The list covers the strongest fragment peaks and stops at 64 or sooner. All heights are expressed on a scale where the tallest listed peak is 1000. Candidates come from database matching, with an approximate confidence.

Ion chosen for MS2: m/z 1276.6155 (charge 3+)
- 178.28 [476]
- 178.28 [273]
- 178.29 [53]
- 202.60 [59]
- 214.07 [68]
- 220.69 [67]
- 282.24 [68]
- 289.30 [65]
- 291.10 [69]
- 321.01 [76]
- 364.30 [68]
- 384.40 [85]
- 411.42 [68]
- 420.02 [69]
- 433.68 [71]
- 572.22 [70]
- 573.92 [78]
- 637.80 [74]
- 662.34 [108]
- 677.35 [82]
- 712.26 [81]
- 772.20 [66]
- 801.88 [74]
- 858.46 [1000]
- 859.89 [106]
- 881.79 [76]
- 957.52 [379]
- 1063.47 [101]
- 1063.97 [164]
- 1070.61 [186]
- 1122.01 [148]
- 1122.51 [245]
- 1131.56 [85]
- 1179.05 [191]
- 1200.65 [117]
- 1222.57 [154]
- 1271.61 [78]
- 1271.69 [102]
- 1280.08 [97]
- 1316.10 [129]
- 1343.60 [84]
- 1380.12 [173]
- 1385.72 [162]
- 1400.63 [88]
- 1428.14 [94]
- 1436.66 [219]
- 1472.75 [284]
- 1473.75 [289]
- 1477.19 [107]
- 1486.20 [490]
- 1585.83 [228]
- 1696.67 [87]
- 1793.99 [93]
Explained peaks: y6 = 662.34 | y8 = 858.46 | y9 = 957.52 | b19-18^2 = 1063.47 | b19-18^2 isotope = 1063.97 | y10 = 1070.61 | b20^2 = 1122.01 | b20^2 isotope = 1122.51 | b11 = 1343.60 | y13 = 1385.72 | b12 = 1400.63 | y14 = 1472.75 | y14 isotope = 1473.75 | b27-17^2 = 1477.19 | y15 = 1585.83
Interpretation: RLGFEQNSM[Oxidation]TYGTYASYSAVISDAELVPVAESVEK (90%)
Modifications: oxidation on M9; Intensity explained: 45%; Bond coverage: 9 of 34; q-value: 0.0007; Taxon: Bacillus subtilis; Observed mass: 3826.825 Da

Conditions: Derived from Bacillus subtilis subsp. subtilis str. 168. Conditions of this sample: strain: 168; material: cells, soluble proteome; treatment: in-cell crosslinking with DSSO; extract: crosslinked peptides enriched by cation exchange and size exclusion chromatography. The enzyme used for digestion was trypsin. MS used: Orbitrap Fusion Lumos.